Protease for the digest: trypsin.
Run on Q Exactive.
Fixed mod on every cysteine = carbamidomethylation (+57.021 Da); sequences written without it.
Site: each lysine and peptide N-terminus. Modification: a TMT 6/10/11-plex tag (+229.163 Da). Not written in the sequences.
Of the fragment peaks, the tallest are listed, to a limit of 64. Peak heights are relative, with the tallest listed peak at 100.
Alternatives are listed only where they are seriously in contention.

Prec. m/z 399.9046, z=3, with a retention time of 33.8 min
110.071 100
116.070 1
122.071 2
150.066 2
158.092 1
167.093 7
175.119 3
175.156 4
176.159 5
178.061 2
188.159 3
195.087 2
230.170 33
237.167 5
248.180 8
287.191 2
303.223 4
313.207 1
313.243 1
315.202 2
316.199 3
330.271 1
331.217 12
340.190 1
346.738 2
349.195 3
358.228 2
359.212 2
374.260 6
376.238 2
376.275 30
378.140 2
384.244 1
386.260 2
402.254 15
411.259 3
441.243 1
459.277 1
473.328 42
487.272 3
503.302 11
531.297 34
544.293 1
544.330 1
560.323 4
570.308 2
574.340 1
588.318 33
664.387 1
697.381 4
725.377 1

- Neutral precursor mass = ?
  The neutral mass is 1196.692 Da, from (m/z − 1.00728) × 3.

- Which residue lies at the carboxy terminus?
  K, that is, lysine.

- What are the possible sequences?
  TAEGHPK, very strong, 99%

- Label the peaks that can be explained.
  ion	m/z
Imm-H	110.07
y2	473.33
b3	531.30
tag ion	230.17
b4	588.32
y1	376.28
b2	402.25
b1	331.22
a3	503.30
int GH-CO	167.09
a2	374.26
y2²⁺	237.17
a5	697.38
a4	560.32
a1	303.22
int GH	195.09
b4-H2O	570.31
b2-H2O	384.24
b5	725.38

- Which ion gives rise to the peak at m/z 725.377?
  The peak at m/z 725.377 belongs to b5, i.e. the first 5 residues (TAEGH), charge 1+.

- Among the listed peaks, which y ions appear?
  y1 and y2.

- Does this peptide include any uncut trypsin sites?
  Count: 0.

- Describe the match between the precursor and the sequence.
  From the calculated m/z, 399.9046, an error of 0.0 ppm follows.